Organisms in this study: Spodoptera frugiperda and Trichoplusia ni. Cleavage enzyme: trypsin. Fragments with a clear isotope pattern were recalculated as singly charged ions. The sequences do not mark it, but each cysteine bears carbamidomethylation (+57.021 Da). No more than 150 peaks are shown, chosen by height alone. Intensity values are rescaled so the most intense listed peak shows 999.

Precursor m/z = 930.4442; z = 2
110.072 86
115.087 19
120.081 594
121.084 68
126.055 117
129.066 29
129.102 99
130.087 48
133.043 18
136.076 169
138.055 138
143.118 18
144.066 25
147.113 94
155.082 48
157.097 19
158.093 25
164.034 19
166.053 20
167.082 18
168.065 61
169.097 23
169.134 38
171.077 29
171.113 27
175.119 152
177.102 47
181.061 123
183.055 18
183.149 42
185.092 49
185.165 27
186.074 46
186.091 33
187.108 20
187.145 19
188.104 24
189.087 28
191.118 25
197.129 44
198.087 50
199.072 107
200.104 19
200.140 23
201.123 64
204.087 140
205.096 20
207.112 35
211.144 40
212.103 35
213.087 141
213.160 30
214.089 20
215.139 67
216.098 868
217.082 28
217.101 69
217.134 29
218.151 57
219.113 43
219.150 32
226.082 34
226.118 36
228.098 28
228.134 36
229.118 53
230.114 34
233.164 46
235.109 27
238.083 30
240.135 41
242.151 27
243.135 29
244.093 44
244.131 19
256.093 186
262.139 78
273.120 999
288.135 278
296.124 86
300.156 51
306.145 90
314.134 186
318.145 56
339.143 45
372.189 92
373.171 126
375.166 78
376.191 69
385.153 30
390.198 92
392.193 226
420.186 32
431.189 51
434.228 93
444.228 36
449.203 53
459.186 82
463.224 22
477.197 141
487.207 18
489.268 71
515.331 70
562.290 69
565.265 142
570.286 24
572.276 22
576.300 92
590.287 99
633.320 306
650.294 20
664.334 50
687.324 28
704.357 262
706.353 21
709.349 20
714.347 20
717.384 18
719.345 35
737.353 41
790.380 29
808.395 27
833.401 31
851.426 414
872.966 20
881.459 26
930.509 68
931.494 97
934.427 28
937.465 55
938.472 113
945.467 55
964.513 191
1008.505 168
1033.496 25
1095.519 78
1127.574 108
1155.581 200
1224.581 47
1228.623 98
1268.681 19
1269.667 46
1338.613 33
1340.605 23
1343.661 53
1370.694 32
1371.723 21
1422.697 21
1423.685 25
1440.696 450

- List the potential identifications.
  SQGFPDTYIFAGSVQDK - confident

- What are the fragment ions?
  120.081 is Imm-F, 121.084 is Imm-F isotope, 129.066 is AG internal, 129.102 is y1-H2O, 130.087 is y1-NH3, 136.076 is Imm-Y, 147.113 is y1, 169.097 is SV-H2O internal, 177.102 is GF-CO internal, 185.092 is PD-CO internal, 187.108 is SV internal, 188.104 is a2, 189.087 is DT-CO internal, 191.118 is FA-CO internal, 198.087 is b2-H2O, 199.072 is b2-NH3, 200.140 is VQ-CO internal, 205.096 is GF internal, 213.087 is PD internal, 214.089 is PD internal isotope, 216.098 is b2, 217.082 is DT internal, 217.101 is b2 isotope, 219.113 is FA internal, 228.134 is VQ internal, 244.093 is QD internal, 244.131 is y2-H2O, 256.093 is b3-NH3, 262.139 is y2, 273.120 is b3, 296.124 is PDT-H2O internal, 314.134 is PDT internal, 372.189 is y3-H2O, 373.171 is y3-NH3, 390.198 is y3, 392.193 is a4, 420.186 is b4, 477.197 is PDTY internal, 489.268 is y4, 576.300 is y5, 590.287 is PDTYI internal, 633.320 is y6, 704.357 is y7, 737.353 is PDTYIF internal, 851.426 is y8, 964.513 is y9, 1127.574 is y10, 1228.623 is y11, 1422.697 is y13-H2O, 1423.685 is y13-NH3, 1440.696 is y13